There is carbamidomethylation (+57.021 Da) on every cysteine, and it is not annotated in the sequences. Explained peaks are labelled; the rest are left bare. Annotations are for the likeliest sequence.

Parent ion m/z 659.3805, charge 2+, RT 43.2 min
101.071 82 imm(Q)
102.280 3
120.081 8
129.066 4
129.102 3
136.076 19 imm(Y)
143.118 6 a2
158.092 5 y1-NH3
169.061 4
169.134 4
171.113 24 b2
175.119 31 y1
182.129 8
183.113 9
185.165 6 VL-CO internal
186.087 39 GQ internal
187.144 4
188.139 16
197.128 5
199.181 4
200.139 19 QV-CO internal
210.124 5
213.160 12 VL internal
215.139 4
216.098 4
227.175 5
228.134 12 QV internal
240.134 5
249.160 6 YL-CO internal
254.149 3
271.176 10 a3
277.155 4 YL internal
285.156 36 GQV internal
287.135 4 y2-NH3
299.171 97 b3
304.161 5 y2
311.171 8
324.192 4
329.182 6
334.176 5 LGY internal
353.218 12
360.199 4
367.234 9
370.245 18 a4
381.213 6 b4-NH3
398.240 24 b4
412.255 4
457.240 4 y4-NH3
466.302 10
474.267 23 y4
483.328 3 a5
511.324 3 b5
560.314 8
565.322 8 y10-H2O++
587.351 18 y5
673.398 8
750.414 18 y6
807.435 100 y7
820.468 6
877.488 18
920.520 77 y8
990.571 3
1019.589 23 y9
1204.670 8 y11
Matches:
#1 IGQVLGYLGLER	near certain
PTMs: none
Elemental formula: C60H100N16O17
Theoretical neutral mass: 1316.7452 Da
Share of listed intensity explained: 79%
Bonds covered: 10 of 11
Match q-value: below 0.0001
Taxon: Aliivibrio salmonicida

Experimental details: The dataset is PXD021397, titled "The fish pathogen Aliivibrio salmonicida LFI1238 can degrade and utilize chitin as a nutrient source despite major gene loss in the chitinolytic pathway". The sample was prepared from Aliivibrio salmonicida LFI1238. Recorded for this sample: strain: LFI1238; medium: minimal medium with 1% beta-chitin as sole carbon source; time: mid-exponential phase. Proteolytic enzyme: trypsin. Measured on Q Exactive (HCD).